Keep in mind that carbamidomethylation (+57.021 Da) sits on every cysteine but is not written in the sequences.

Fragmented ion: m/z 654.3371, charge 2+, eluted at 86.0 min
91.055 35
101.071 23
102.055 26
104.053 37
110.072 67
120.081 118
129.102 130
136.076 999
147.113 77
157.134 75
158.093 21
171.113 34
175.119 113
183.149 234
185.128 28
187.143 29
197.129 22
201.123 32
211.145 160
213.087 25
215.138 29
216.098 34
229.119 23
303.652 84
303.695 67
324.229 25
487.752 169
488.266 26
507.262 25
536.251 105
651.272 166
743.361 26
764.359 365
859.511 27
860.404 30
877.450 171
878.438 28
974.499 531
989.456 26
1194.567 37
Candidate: LGYPLLDEMTR
Reliability: near certain
Elemental formula: C58H94N14O18S
Calculated mass: 1306.6591 Da
Bonds covered: 8 of 10
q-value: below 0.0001
Protein match: Glycine--tRNA ligase alpha subunit (glyQ, Q8CWY6)
Residues: 286-296
Organism: Streptococcus mutans
Observed mass: 1306.660 Da
Fragment assignments:
- 102.055: E immonium
- 104.053: M immonium
- 136.076: Y immonium
- 158.093: y1-NH3
- 171.113: b2
- 175.119: y1
- 183.149: int(PL-CO)
- 201.123: int(LD-CO)
- 211.145: int(PL)
- 229.119: int(LD)
- 324.229: int(PLL)
- 487.752: y8(2+)
- 536.251: y4
- 651.272: y5
- 764.359: y6
- 860.404: y7-NH3
- 877.450: y7
- 974.499: y8
- 1194.567: y10

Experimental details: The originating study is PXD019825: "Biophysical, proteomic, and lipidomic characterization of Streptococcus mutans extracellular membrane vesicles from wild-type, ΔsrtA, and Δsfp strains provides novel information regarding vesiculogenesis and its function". Sample organism: Streptococcus mutans serotype C. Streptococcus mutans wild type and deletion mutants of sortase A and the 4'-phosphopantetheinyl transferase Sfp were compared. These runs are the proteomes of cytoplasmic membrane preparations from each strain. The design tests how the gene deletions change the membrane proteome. Experimental condition: material: cytoplasmic membrane; medium: Terleckyj defined medium; genotype: wild type. Digestion protease: trypsin. Acquisition instrument: Q Exactive HF.